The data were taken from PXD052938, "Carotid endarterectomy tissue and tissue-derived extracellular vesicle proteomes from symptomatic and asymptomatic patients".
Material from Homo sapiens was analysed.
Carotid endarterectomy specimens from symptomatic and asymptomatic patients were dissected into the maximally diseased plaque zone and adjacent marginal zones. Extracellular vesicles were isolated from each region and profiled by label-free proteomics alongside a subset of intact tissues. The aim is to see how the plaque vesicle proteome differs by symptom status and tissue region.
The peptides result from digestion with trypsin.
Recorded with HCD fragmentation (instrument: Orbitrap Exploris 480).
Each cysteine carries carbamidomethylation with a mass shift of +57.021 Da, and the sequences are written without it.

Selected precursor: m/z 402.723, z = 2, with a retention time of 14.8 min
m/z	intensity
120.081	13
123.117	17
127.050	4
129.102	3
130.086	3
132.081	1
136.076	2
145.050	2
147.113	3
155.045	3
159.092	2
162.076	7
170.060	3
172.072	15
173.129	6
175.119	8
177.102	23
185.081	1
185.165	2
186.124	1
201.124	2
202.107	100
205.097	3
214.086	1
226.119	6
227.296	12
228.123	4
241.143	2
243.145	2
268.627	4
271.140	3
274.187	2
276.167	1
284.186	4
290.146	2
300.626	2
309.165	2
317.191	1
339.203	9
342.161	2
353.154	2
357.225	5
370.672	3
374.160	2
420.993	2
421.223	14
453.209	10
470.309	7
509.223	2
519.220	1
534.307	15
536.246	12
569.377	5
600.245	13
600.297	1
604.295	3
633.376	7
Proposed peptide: GNVIM(ox)VR
Probability correct: 99%
Chemical formula: C33H61N11O10S
Calculated mass: 803.4324 Da
Bonds covered: 5 of 6
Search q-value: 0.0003
Protein match: Ankyrin-1 (ANK1, P16157)
Species: Homo sapiens
Observed mass: 803.431 Da
Residues whose order the peaks leave open: G1-N2
Peak assignments: {"175.119": "y1", "274.187": "y2", "421.223": "y3", "534.307": "y4", "633.376": "y5", "317.191": "y5^2", "172.072": "b2", "271.140": "b3", "357.225": "y3-64", "470.309": "y4-64", "569.377": "y5-64", "155.045": "b2-17", "243.145": "a3"}